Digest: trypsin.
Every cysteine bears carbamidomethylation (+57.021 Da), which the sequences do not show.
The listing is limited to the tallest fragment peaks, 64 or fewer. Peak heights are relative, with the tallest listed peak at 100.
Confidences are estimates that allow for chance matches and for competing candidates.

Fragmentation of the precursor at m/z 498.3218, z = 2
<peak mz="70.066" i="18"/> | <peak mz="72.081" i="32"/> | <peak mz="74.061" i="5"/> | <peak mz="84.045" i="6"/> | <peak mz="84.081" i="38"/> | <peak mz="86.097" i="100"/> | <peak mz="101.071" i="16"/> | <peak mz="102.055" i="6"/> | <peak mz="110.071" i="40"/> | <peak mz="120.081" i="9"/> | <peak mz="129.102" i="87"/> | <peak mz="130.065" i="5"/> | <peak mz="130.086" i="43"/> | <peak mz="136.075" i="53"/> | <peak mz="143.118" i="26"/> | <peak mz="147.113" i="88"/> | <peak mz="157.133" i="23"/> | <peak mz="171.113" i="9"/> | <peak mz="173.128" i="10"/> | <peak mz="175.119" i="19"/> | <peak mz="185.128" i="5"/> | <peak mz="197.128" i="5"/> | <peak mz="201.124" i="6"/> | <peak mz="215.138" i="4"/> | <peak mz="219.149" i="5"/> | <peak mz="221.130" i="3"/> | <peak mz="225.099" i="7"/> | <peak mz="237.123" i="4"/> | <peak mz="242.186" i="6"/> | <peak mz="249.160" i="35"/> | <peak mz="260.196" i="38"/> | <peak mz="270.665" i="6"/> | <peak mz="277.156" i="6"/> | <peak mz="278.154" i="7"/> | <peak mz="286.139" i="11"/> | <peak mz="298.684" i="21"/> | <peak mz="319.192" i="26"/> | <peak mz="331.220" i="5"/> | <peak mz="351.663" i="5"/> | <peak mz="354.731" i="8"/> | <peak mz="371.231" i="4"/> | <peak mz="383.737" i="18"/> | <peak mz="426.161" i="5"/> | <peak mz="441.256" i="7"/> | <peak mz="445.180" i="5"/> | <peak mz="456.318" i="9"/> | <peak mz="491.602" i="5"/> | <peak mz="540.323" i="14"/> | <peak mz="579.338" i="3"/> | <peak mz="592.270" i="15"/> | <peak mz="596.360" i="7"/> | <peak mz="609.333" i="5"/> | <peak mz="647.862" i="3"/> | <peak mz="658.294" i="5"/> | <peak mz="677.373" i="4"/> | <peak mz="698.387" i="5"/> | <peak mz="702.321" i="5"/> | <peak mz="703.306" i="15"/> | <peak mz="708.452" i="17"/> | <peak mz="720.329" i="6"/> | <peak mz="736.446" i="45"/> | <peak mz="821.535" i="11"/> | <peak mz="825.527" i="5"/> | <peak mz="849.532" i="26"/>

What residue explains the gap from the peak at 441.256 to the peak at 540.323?
The gap equals 99.067 and corresponds to valine (V), which has a residue mass of 99.068.

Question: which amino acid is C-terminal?
It is lysine (K).

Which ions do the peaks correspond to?
147.113,y1
260.196,y2
456.318,y4
825.527,y7
171.113,b2
441.256,b4
221.130,b4^2
540.323,b5
270.665,b5^2
319.192,b6^2
736.446,b7
849.532,b8
129.102,y1-H2O
130.086,y1-NH3
242.186,y2-H2O
143.118,a2
708.452,a7
821.535,a8
197.128,internal VP
70.066,imm P
72.081,imm V
84.081,imm K-NH3
86.097,imm L/I

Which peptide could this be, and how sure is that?
AVNRVPVLK
Estimated confidence: 95%

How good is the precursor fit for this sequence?
With a calculated m/z of 498.3217, the error comes to +0.3 ppm.

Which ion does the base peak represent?
At m/z 86.097 the ion is imm L/I, which denotes the immonium ion of leucine or isoleucine.

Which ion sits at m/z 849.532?
The peak at m/z 849.532 is assigned to b8, which represents the first 8 residues (AVNRVPVL), charge 1+.